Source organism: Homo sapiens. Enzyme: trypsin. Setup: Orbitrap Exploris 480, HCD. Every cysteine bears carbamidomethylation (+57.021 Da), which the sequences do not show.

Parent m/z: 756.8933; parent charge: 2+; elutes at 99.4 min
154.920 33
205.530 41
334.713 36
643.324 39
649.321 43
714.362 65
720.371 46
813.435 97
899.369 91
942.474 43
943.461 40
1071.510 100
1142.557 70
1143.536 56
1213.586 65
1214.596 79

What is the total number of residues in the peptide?
Number of residues: 14.

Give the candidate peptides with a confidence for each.
  LSVAAEEVATFYGR, probability 99%

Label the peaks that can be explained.
y9: 1071.51
y7: 813.44
y11 M+1: 1214.60
y10: 1142.56
y6: 714.36
y11: 1213.59
y8: 942.47
y5: 643.32

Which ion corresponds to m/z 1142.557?
Assignment for m/z 1142.557: y10, i.e. the last 10 residues (AEEVATFYGR), charge 1+.